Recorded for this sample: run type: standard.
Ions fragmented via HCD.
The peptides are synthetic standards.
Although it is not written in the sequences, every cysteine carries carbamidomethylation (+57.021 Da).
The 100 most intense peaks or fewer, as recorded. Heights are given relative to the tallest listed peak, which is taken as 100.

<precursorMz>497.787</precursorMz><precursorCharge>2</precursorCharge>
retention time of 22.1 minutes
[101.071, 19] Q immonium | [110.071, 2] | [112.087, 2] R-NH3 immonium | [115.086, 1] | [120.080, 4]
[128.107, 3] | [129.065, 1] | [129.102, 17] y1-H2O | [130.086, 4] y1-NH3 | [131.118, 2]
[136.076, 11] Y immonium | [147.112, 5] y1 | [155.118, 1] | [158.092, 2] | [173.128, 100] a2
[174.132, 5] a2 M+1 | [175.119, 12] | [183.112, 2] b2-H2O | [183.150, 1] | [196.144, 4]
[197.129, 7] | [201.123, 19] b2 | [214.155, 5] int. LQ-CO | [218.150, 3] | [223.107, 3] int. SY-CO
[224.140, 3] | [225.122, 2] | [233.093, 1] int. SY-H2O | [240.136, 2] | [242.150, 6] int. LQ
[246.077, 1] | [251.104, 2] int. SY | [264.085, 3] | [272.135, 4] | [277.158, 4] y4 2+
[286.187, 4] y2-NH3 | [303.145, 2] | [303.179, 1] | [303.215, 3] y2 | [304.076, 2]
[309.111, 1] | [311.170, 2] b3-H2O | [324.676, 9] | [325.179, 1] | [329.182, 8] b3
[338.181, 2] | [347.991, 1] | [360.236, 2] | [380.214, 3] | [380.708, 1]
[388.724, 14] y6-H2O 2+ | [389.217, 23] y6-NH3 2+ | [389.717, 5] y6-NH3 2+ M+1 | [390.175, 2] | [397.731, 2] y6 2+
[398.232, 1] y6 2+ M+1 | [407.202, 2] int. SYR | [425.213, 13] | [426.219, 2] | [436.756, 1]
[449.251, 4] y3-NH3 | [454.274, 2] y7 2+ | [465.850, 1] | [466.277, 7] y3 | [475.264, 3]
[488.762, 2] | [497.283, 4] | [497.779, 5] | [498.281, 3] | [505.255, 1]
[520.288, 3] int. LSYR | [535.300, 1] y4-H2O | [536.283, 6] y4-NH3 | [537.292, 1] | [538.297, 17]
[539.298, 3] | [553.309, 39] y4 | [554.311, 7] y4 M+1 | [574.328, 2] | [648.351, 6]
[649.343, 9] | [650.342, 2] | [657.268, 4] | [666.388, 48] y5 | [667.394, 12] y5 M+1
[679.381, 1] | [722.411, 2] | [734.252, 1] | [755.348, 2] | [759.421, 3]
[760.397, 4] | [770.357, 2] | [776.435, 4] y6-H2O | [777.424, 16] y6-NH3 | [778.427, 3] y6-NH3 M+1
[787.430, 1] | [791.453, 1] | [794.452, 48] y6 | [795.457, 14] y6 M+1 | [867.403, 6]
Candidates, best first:
  SLQLSYRK (firm, 99%)
PTMs: none | Chemical formula: C44H75N13O13 | Measured neutral mass: 993.559 Da